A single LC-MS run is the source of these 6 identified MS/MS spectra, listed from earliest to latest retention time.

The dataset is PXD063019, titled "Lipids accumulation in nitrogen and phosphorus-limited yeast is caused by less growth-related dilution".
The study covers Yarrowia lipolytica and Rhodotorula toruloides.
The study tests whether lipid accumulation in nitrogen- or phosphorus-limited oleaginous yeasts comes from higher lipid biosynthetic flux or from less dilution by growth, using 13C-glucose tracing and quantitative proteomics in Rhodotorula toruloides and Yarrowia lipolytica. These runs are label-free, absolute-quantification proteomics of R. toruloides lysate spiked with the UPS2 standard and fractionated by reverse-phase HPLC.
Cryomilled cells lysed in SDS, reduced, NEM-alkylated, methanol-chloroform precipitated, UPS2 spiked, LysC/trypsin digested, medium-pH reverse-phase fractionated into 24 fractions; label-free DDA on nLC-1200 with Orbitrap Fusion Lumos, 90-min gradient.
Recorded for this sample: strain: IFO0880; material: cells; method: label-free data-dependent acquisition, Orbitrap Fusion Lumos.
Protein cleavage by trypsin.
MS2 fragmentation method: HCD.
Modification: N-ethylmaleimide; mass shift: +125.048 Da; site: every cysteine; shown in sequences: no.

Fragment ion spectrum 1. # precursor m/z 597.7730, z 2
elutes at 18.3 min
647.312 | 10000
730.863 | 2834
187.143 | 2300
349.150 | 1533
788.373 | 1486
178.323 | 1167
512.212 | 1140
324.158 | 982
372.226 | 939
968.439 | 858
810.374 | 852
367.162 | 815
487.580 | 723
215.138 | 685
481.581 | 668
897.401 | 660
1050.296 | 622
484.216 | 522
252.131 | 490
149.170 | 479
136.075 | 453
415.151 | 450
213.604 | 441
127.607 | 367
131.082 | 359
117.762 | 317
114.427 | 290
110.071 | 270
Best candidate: EPASYPGSSGSR, probable
Mods: none
Chemical formula: C49H75N15O20
Order taken from the database: E1-P2, P6-R12
Fragment annotation:
647.312 | 10000 "y7"
730.863 | 2834 "n/a"
187.143 | 2300 "n/a"
349.150 | 1533 "n/a"
788.373 | 1486 "n/a"
178.323 | 1167 "n/a"
512.212 | 1140 "n/a"
324.158 | 982 "y7++"
372.226 | 939 "n/a"
968.439 | 858 "y10"
810.374 | 852 "y8"
367.162 | 815 "b4-H2O"
487.580 | 723 "n/a"
215.138 | 685 "n/a"
481.581 | 668 "n/a"
897.401 | 660 "y9"
1050.296 | 622 "n/a"
484.216 | 522 "n/a"
252.131 | 490 "n/a"
149.170 | 479 "n/a"
136.075 | 453 "imm. Y"
415.151 | 450 "n/a"
213.604 | 441 "n/a"
127.607 | 367 "n/a"
131.082 | 359 "n/a"
117.762 | 317 "n/a"
114.427 | 290 "n/a"
110.071 | 270 "n/a"

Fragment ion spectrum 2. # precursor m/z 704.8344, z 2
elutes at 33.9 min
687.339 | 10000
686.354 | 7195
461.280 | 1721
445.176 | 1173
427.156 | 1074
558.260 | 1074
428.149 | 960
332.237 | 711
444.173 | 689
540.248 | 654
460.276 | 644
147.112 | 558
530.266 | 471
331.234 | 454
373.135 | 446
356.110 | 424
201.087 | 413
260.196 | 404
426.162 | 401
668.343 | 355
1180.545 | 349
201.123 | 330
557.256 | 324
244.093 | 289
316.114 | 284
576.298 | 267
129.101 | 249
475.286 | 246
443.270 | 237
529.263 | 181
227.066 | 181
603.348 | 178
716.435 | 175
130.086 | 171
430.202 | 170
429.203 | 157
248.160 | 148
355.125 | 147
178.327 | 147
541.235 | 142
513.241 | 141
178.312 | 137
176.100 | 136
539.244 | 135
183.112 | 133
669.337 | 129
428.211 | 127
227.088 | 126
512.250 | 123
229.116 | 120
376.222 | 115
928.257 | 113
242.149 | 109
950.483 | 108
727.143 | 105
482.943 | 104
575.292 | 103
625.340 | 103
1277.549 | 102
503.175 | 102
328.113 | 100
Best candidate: EVDDSM[+15.9949]LQVQTK, probable
Mods: oxidation on M6
Chemical formula: C57H97N15O24S
Order taken from the database: E1-V2, S5-M6
Fragment annotation:
687.339 | 10000 "n/a"
686.354 | 7195 "n/a"
461.280 | 1721 "n/a"
445.176 | 1173 "n/a"
427.156 | 1074 "n/a"
558.260 | 1074 "n/a"
428.149 | 960 "n/a"
332.237 | 711 "n/a"
444.173 | 689 "n/a"
540.248 | 654 "n/a"
460.276 | 644 "n/a"
147.112 | 558 "y1"
530.266 | 471 "n/a"
331.234 | 454 "n/a"
373.135 | 446 "n/a"
356.110 | 424 "n/a"
201.087 | 413 "n/a"
260.196 | 404 "n/a"
426.162 | 401 "n/a"
668.343 | 355 "n/a"
1180.545 | 349 "y10"
201.123 | 330 "a2"
557.256 | 324 "n/a"
244.093 | 289 "n/a"
316.114 | 284 "n/a"
576.298 | 267 "n/a"
129.101 | 249 "y1-H2O"
475.286 | 246 "y4"
443.270 | 237 "n/a"
529.263 | 181 "n/a"
227.066 | 181 "n/a"
603.348 | 178 "y5"
716.435 | 175 "y6"
130.086 | 171 "y1-NH3"
430.202 | 170 "n/a"
429.203 | 157 "n/a"
248.160 | 148 "y2"
355.125 | 147 "n/a"
178.327 | 147 "n/a"
541.235 | 142 "n/a"
513.241 | 141 "n/a"
178.312 | 137 "n/a"
176.100 | 136 "n/a"
539.244 | 135 "n/a"
183.112 | 133 "n/a"
669.337 | 129 "n/a"
428.211 | 127 "n/a"
227.088 | 126 "n/a"
512.250 | 123 "n/a"
229.116 | 120 "b2"
376.222 | 115 "y3"
928.257 | 113 "n/a"
242.149 | 109 "n/a"
950.483 | 108 "y8"
727.143 | 105 "n/a"
482.943 | 104 "n/a"
575.292 | 103 "n/a"
625.340 | 103 "n/a"
1277.549 | 102 "n/a"
503.175 | 102 "n/a"
328.113 | 100 "n/a"

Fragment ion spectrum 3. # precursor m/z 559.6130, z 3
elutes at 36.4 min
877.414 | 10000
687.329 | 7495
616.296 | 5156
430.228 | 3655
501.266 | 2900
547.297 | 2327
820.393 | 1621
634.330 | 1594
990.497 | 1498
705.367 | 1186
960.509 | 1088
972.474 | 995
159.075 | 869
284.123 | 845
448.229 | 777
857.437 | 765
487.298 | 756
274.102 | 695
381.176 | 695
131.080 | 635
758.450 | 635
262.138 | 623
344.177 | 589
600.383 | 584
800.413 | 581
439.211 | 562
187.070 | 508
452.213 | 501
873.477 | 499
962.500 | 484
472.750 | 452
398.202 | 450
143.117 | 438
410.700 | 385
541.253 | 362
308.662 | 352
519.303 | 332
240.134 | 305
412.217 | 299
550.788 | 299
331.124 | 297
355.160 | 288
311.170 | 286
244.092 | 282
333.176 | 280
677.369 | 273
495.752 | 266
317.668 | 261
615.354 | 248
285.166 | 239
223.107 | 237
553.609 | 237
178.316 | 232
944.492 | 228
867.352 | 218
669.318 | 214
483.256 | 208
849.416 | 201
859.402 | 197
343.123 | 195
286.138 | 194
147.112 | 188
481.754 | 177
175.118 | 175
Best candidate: RQYVSADGLADAPADK, confident
Mods: none
Chemical formula: C71H113N21O26
Order taken from the database: R1-Q2
Fragment annotation:
877.414 | 10000 "b8"
687.329 | 7495 "y7"
616.296 | 5156 "y6"
430.228 | 3655 "y4"
501.266 | 2900 "y5"
547.297 | 2327 "b4"
820.393 | 1621 "b7"
634.330 | 1594 "b5"
990.497 | 1498 "b9"
705.367 | 1186 "b6"
960.509 | 1088 "n/a"
972.474 | 995 "n/a"
159.075 | 869 "internal-SA"
284.123 | 845 "internal-DAP"
448.229 | 777 "b3"
857.437 | 765 "y9"
487.298 | 756 "n/a"
274.102 | 695 "internal-SAD"
381.176 | 695 "n/a"
131.080 | 635 "internal-SA-CO"
758.450 | 635 "n/a"
262.138 | 623 "y2"
344.177 | 589 "n/a"
600.383 | 584 "n/a"
800.413 | 581 "y8"
439.211 | 562 "b8++"
187.070 | 508 "internal-AD"
452.213 | 501 "n/a"
873.477 | 499 "n/a"
962.500 | 484 "a9"
472.750 | 452 "n/a"
398.202 | 450 "n/a"
143.117 | 438 "n/a"
410.700 | 385 "b7++"
541.253 | 362 "n/a"
308.662 | 352 "b5-H2O++"
519.303 | 332 "a4"
240.134 | 305 "internal-APA"
412.217 | 299 "y4-H2O"
550.788 | 299 "n/a"
331.124 | 297 "internal-SADG"
355.160 | 288 "internal-ADAP"
311.170 | 286 "n/a"
244.092 | 282 "internal-ADG"
333.176 | 280 "y3"
677.369 | 273 "a6"
495.752 | 266 "b9++"
317.668 | 261 "b5++"
615.354 | 248 "n/a"
285.166 | 239 "b2"
223.107 | 237 "n/a"
553.609 | 237 "precursor-H2O+++"
178.316 | 232 "n/a"
944.492 | 228 "n/a"
867.352 | 218 "n/a"
669.318 | 214 "y7-H2O"
483.256 | 208 "y5-H2O"
849.416 | 201 "a8"
859.402 | 197 "b8-H2O"
343.123 | 195 "n/a"
286.138 | 194 "internal-DGL"
147.112 | 188 "y1"
481.754 | 177 "n/a"
175.118 | 175 "n/a"

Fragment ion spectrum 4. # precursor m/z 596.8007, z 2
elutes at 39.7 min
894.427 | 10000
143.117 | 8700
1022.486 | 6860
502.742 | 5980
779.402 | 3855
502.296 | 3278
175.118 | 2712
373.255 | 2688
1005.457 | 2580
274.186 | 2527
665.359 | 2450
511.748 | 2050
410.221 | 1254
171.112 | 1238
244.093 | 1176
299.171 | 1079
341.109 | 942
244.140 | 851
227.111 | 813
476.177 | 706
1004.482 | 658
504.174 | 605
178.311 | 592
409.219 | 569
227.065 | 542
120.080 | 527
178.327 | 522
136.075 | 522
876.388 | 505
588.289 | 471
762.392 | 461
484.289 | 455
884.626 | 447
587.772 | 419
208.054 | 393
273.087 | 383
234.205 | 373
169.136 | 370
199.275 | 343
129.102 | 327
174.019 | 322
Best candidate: GLQDVYINDR, probable
Mods: none
Chemical formula: C51H81N15O18
Order taken from the database: G1-L2, V5-D9
Fragment annotation:
894.427 | 10000 "y7"
143.117 | 8700 "a2"
1022.486 | 6860 "y8"
502.742 | 5980 "y8-H2O++"
779.402 | 3855 "y6"
502.296 | 3278 "n/a"
175.118 | 2712 "y1"
373.255 | 2688 "n/a"
1005.457 | 2580 "y8-NH3"
274.186 | 2527 "n/a"
665.359 | 2450 "n/a"
511.748 | 2050 "y8++"
410.221 | 1254 "n/a"
171.112 | 1238 "b2"
244.093 | 1176 "internal-QD"
299.171 | 1079 "b3"
341.109 | 942 "n/a"
244.140 | 851 "n/a"
227.111 | 813 "n/a"
476.177 | 706 "n/a"
1004.482 | 658 "y8-H2O"
504.174 | 605 "n/a"
178.311 | 592 "n/a"
409.219 | 569 "n/a"
227.065 | 542 "n/a"
120.080 | 527 "n/a"
178.327 | 522 "n/a"
136.075 | 522 "imm. Y"
876.388 | 505 "n/a"
588.289 | 471 "precursor-NH3++"
762.392 | 461 "n/a"
484.289 | 455 "n/a"
884.626 | 447 "n/a"
587.772 | 419 "n/a"
208.054 | 393 "n/a"
273.087 | 383 "n/a"
234.205 | 373 "n/a"
169.136 | 370 "n/a"
199.275 | 343 "n/a"
129.102 | 327 "n/a"
174.019 | 322 "n/a"

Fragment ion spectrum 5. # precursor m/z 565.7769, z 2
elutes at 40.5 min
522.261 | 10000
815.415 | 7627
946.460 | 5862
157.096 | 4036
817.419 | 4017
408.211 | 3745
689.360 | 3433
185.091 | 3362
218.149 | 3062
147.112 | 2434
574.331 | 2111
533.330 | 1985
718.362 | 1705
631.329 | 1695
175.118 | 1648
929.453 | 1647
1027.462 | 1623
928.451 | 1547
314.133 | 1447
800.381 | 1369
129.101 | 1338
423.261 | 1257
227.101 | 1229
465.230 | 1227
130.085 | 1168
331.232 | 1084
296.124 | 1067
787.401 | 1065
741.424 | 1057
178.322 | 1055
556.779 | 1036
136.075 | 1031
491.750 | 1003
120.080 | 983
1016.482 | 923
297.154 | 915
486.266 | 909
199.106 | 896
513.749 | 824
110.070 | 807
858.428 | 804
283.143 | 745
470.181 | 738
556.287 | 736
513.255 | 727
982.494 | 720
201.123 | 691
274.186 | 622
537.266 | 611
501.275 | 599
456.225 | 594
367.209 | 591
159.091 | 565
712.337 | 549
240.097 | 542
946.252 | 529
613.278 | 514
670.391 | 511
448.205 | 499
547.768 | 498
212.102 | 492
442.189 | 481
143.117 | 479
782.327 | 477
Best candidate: SPEQDGWLAK, confident
Mods: none
Chemical formula: C50H75N13O17
Order taken from the database: G6-W7
Fragment annotation:
522.261 | 10000 "y9++"
815.415 | 7627 "n/a"
946.460 | 5862 "y8"
157.096 | 4036 "a2"
817.419 | 4017 "y7"
408.211 | 3745 "n/a"
689.360 | 3433 "y6"
185.091 | 3362 "b2"
218.149 | 3062 "y2"
147.112 | 2434 "y1"
574.331 | 2111 "y5"
533.330 | 1985 "n/a"
718.362 | 1705 "n/a"
631.329 | 1695 "n/a"
175.118 | 1648 "n/a"
929.453 | 1647 "y8-H2O isotope"
1027.462 | 1623 "n/a"
928.451 | 1547 "y8-H2O"
314.133 | 1447 "b3"
800.381 | 1369 "y7-NH3"
129.101 | 1338 "y1-H2O"
423.261 | 1257 "n/a"
227.101 | 1229 "internal-PE"
465.230 | 1227 "n/a"
130.085 | 1168 "y1-NH3"
331.232 | 1084 "y3"
296.124 | 1067 "b3-H2O"
787.401 | 1065 "n/a"
741.424 | 1057 "n/a"
178.322 | 1055 "n/a"
556.779 | 1036 "n/a"
136.075 | 1031 "n/a"
491.750 | 1003 "n/a"
120.080 | 983 "n/a"
1016.482 | 923 "n/a"
297.154 | 915 "n/a"
486.266 | 909 "n/a"
199.106 | 896 "internal-PE-CO"
513.749 | 824 "y9-NH3++"
110.070 | 807 "n/a"
858.428 | 804 "n/a"
283.143 | 745 "n/a"
470.181 | 738 "n/a"
556.287 | 736 "n/a"
513.255 | 727 "y9-H2O++"
982.494 | 720 "n/a"
201.123 | 691 "y2-NH3"
274.186 | 622 "n/a"
537.266 | 611 "n/a"
501.275 | 599 "n/a"
456.225 | 594 "n/a"
367.209 | 591 "n/a"
159.091 | 565 "imm. W"
712.337 | 549 "n/a"
240.097 | 542 "n/a"
946.252 | 529 "n/a"
613.278 | 514 "n/a"
670.391 | 511 "n/a"
448.205 | 499 "n/a"
547.768 | 498 "n/a"
212.102 | 492 "n/a"
442.189 | 481 "b4"
143.117 | 479 "n/a"
782.327 | 477 "n/a"

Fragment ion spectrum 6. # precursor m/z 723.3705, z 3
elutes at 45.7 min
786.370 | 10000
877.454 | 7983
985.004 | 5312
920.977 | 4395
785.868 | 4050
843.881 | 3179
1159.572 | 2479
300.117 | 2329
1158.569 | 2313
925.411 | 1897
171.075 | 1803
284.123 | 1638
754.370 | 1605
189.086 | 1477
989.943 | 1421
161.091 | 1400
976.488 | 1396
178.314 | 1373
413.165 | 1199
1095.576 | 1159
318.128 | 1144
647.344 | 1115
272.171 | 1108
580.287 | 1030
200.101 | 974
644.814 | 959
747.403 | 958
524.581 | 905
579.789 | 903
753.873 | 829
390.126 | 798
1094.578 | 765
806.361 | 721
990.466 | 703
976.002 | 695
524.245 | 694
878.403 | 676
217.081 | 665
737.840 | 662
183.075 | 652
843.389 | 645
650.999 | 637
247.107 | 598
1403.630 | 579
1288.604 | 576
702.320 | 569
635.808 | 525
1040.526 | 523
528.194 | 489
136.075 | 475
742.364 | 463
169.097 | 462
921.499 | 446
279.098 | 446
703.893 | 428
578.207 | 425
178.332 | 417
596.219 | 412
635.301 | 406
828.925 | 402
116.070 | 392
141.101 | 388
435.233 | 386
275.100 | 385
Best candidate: AQQSPYSLGQGPPPGRFPQR, probable
Mods: none
Chemical formula: C96H146N30O28
From protein: BY PROTMAP: gi|472585335|gb|EMS22889.1| CCR4-NOT transcription complex subunit 2 [Rhodosporidium toruloides NP11] gi|647399555|emb|CDR44413.1| RHTO0S09e03906g1_1 [Rhodosporidium toruloides] (FGENESH: predicted gene_11.184, A0A0K3CM99)
Protein positions: 4-23
Order taken from the database: A1-Q2, G9-R20
Fragment annotation:
786.370 | 10000 "n/a"
877.454 | 7983 "y16++"
985.004 | 5312 "y18++"
920.977 | 4395 "y17++"
785.868 | 4050 "n/a"
843.881 | 3179 "n/a"
1159.572 | 2479 "n/a"
300.117 | 2329 "n/a"
1158.569 | 2313 "n/a"
925.411 | 1897 "n/a"
171.075 | 1803 "n/a"
284.123 | 1638 "n/a"
754.370 | 1605 "n/a"
189.086 | 1477 "n/a"
989.943 | 1421 "n/a"
161.091 | 1400 "n/a"
976.488 | 1396 "y18-NH3++"
178.314 | 1373 "n/a"
413.165 | 1199 "n/a"
1095.576 | 1159 "n/a"
318.128 | 1144 "n/a"
647.344 | 1115 "y12++"
272.171 | 1108 "n/a"
580.287 | 1030 "n/a"
200.101 | 974 "b2"
644.814 | 959 "n/a"
747.403 | 958 "y14++"
524.581 | 905 "n/a"
579.789 | 903 "n/a"
753.873 | 829 "n/a"
390.126 | 798 "n/a"
1094.578 | 765 "n/a"
806.361 | 721 "n/a"
990.466 | 703 "n/a"
976.002 | 695 "y18-H2O++"
524.245 | 694 "n/a"
878.403 | 676 "n/a"
217.081 | 665 "n/a"
737.840 | 662 "n/a"
183.075 | 652 "b2-NH3"
843.389 | 645 "n/a"
650.999 | 637 "n/a"
247.107 | 598 "n/a"
1403.630 | 579 "n/a"
1288.604 | 576 "n/a"
702.320 | 569 "n/a"
635.808 | 525 "n/a"
1040.526 | 523 "y19-NH3++"
528.194 | 489 "n/a"
136.075 | 475 "imm. Y"
742.364 | 463 "n/a"
169.097 | 462 "n/a"
921.499 | 446 "n/a"
279.098 | 446 "n/a"
703.893 | 428 "y13++"
578.207 | 425 "n/a"
178.332 | 417 "n/a"
596.219 | 412 "n/a"
635.301 | 406 "n/a"
828.925 | 402 "y15++"
116.070 | 392 "n/a"
141.101 | 388 "n/a"
435.233 | 386 "n/a"
275.100 | 385 "n/a"
Likely co-fragmented peptide: TSEYDPADEPALASM[+15.9949]HYPR/3 at m/z 722.65, with 189.086 b2 | 272.171 y2 | 318.128 b3 | 435.233 y3 | 596.219 b5 | 806.361 y6 | 1158.569 y10